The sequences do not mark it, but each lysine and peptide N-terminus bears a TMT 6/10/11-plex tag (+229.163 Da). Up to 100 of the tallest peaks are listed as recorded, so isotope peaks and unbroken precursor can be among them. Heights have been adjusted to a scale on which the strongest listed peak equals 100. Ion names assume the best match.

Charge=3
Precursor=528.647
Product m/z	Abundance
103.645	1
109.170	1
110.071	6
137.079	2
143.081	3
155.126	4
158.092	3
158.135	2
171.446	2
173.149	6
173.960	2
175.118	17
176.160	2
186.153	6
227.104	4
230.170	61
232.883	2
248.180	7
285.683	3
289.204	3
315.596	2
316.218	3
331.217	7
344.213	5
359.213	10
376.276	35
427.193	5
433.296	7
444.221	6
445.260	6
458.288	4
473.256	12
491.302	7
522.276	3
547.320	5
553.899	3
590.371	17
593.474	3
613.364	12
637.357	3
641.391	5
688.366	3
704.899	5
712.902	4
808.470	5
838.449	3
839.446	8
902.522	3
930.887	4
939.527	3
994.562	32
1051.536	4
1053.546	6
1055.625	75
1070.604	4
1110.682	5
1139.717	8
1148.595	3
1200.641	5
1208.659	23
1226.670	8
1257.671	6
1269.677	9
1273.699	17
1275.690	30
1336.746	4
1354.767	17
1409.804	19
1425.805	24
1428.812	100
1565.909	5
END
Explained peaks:
* 376.276 = y(1) +K
* 491.302 = y(2) +D
* 590.371 = y(3) +V
* 613.364 = y(6)^2 +YKD
* 359.213 = b(1) +E
* 522.276 = b(2) +Y
* 994.562 = b(4) +KD
* 547.320 = b(5)^2 +V
* 1208.659 = b(6) +D
* 688.366 = y(4)-NH3
* 331.217 = a(1)
* 230.170 = intact tag
Candidate peptides:
* EYKDVDK: fairly high
Molecular formula: C63[13C]12H121N12[15N]3O21 | Calculated mass: 1582.9175 Da | Matched intensity: 29% | Protein: Adenylyl cyclase-associated protein (CAP1, A0A8C0YXX5) | Species: Canis lupus | Residues the ladder does not order: K3-D4

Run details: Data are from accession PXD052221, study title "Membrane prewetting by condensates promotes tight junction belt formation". The sample was taken from Canis lupus familiaris. Sample conditions: strain: MDCK-II. Enzymatic digestion was performed using trypsin. Spectra were acquired on Orbitrap Fusion Lumos.